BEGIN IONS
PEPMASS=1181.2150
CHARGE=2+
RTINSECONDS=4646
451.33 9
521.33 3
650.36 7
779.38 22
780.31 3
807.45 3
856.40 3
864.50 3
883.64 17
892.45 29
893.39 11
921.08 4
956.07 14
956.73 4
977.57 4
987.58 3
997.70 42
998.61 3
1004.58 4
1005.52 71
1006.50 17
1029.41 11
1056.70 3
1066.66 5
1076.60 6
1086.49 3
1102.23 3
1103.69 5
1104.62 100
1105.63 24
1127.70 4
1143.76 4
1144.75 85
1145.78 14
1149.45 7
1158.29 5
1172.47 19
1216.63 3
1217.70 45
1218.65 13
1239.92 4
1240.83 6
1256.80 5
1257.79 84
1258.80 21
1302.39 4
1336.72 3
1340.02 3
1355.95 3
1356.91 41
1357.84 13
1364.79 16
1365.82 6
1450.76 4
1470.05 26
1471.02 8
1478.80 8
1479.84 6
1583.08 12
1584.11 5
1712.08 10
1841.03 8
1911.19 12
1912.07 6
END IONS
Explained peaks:
* 451.33 = y(1)
* 521.33 = b(2)
* 650.36 = b(3)
* 779.38 = b(4)
* 780.31 = b(4) isotope
* 864.50 = a(5)
* 883.64 = y(2)
* 892.45 = b(5)
* 893.39 = b(5) isotope
* 921.08 = y(10) 2+
* 956.07 = b(11) 2+
* 977.57 = a(6)
* 987.58 = b(6)-H2O
* 997.70 = y(3)
* 998.61 = y(3) isotope
* 1005.52 = b(6)
* 1006.50 = b(6) isotope
* 1076.60 = a(7)
* 1086.49 = b(7)-H2O
* 1104.62 = b(7)
* 1105.63 = b(7) isotope
* 1127.70 = y(4)-NH3
* 1144.75 = y(4)
* 1145.78 = y(4) isotope
* 1172.47 = precursor-H2O 2+
* 1217.70 = b(8)
* 1218.65 = b(8) isotope
* 1239.92 = y(5)-H2O
* 1240.83 = y(5)-NH3
* 1257.79 = y(5)
* 1258.80 = y(5) isotope
* 1336.72 = a(9)
* 1340.02 = y(6)-NH3
* 1356.91 = y(6)
* 1357.84 = y(6) isotope
* 1364.79 = b(9)
* 1365.82 = b(9) isotope
* 1450.76 = a(10)
* 1470.05 = y(7)
* 1471.02 = y(7) isotope
* 1478.80 = b(10)
* 1479.84 = b(10) isotope
* 1583.08 = y(8)
* 1584.11 = y(8) isotope
* 1712.08 = y(9)
* 1841.03 = y(10)
* 1911.19 = b(11)
* 1912.07 = b(11) isotope
Match: [TMTpro]-SEEELLVIFNK[TMTpro]K[TMTpro] (very high)
Chemical formula: C90[13C]21H184N18[15N]6O30; Calculated monoisotopic mass: 2360.4137 Da; Precursor error: +0.7 ppm; Share of listed intensity explained: 92%; Cleavages seen: 10 of 11; Protein match: Cell growth-regulating nucleolar protein (LYAR, Q9NX58); Protein positions: 350-361

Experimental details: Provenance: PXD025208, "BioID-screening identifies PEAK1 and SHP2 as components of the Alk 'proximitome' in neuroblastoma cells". The sample is from Homo sapiens. Conditions of this sample: strain: neuroblastoma cell line expressing inducible ALK-BirA*; material: cells; extract: streptavidin pull-down of biotinylated proteins. Protease for the digest: trypsin. The peptide ions were fragmented by CID; the mass spectrometer was Orbitrap Fusion Lumos. MS2 resolution: low (0.5 m/z tolerance).